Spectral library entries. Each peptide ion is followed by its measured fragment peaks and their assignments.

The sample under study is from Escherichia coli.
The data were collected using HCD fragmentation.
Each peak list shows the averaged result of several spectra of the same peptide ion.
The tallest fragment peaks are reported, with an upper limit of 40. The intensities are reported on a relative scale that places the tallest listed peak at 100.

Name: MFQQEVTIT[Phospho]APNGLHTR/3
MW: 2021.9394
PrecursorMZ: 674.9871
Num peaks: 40
147.113 19
171.149 29
175.119 16 y1
187.144 9
199.144 12
201.106 8
201.123 73 int. VT
206.100 20
229.118 43 int. EV
240.098 20
246.091 48
251.121 72 a2
257.125 11 int. QQ
276.135 16 int. FQ
279.116 19 b2
301.836 8
369.140 14
397.718 32 y7++
407.175 15 b3
413.226 13 y3
474.755 11 y9-H3PO4++
498.158 10
498.238 20
498.290 22
531.295 11 y10-H3PO4++
581.820 21 y11-H3PO4++
583.331 17 y5
631.354 10 y12-H3PO4++
666.327 14
697.373 18 y6
750.899 10
751.394 16
776.419 9 y7-H2O
794.428 100 y7
815.425 12
865.471 20 y8
948.502 41 y9-H3PO4
966.514 17
1061.586 11 y10-H3PO4
1162.636 21 y11-H3PO4
Estimated confidence: confident